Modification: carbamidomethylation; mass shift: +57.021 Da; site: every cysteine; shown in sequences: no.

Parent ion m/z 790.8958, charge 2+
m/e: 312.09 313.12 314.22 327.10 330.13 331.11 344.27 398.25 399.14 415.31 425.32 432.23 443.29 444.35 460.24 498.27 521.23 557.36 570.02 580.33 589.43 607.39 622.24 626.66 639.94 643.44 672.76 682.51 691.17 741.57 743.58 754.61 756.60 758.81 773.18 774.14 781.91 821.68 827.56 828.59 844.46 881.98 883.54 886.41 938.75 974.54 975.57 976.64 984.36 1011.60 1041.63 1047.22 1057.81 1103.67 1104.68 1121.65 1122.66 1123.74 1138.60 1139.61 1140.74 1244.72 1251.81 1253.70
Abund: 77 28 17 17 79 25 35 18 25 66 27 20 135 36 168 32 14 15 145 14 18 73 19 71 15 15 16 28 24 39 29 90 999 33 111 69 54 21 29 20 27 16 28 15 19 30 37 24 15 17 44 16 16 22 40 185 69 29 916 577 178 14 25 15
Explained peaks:
  1138.60 y10
  1139.61 y10 13C
  1121.65 b10
  460.24 y4
  570.02 y10^2
  443.29 b4
  754.61 y6
  330.13 b3
  607.39 y5
  1122.66 b10 13C
  415.31 a4
  781.91 precursor-18^2
  1041.63 y9
  741.57 y13^2
  444.35 b4 13C
  974.54 b9
  827.56 b8
  883.54 y7
  425.32 b4-18
  1251.81 y11
  1103.67 b10-18
  828.59 b8 13C
First choice: VTELPGTEFFPDTK
Confidence: 0.99
Molecular formula: C73H109N15O24
Monoisotopic mass: 1579.7770 Da
Precursor error: +0.0 ppm
Matched intensity: 56%
Cleavages seen: 8 of 13
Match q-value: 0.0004
Neutral mass: 1579.777 Da
Order taken from the database: T2-E3, G6-T7, P11-K14

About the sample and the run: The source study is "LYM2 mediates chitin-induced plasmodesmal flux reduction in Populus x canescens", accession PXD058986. Taxon: Populus tremula x Populus alba. The sample: strain: INRA 717-1B4; material: leaf; extract: chitin bead affinity pull-down, SDS-PAGE gel slice in-gel tryptic digest. Digestion of the proteins employed trypsin. The peptides were measured on LTQ Orbitrap Velos. Expect fragment mass errors of up to 0.5 m/z.